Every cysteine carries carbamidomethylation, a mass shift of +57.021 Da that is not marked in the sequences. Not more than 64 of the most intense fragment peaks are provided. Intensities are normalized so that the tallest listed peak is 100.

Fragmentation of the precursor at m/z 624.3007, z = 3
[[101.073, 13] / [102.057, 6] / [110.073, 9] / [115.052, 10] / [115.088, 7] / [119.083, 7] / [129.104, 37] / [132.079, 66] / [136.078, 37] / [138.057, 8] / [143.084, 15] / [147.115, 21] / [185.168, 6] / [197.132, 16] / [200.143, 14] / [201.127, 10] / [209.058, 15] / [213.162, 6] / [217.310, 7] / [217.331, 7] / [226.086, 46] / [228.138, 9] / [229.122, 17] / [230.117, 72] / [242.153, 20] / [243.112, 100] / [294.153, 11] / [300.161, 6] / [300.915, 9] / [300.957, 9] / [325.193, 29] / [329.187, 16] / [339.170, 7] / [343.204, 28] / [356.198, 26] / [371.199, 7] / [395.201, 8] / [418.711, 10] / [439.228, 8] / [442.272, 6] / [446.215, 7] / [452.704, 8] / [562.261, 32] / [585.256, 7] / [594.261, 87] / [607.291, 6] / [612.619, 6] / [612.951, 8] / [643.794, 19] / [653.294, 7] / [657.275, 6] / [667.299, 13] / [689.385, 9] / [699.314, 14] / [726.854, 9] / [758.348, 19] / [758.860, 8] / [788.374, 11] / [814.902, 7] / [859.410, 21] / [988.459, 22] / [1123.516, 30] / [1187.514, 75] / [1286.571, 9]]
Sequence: NQLTQVPADNHEETM[+15.9949]K
Probability correct: 99%
Other possibilities: nothing close
Modified residues: oxidation on M15 | Explained intensity: 57% | Protein: LemA family protein (CKN69_08960, A0A2R7ZW57) | Position in protein: 75-90 | Order not shown by the fragments: N1-Q2, T4-Q5, P7-D9, N10-H11
Peak labels: 147.115 -> y1; 294.153 -> y2; 395.201 -> y3; 653.294 -> y5; 452.704 -> y7^2; 1187.514 -> y10; 594.261 -> y10^2; 1286.571 -> y11; 643.794 -> y11^2; 758.348 -> y13^2; 814.902 -> y14^2; 243.112 -> b2; 356.198 -> b3; 129.104 -> y1-18; 1123.516 -> y10-64; 562.261 -> y10-64^2; 585.256 -> y10-18^2; 699.314 -> y12-17^2; 226.086 -> b2-17; 339.170 -> b3-17; 439.228 -> b4-18; 325.193 -> int. QVP; 329.187 -> int. TQV; 343.204 -> int. QLT; 442.272 -> int. LTQV; 101.073 -> immonium Q; 102.057 -> immonium E; 110.073 -> immonium H

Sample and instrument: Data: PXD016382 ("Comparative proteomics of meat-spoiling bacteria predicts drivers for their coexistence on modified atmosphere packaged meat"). Conditions of this sample: material: bacterial cells; medium: meat simulation medium; time: exponential growth phase. Digestion protease: trypsin. Instrument: Q Exactive HF-X; fragmentation: HCD.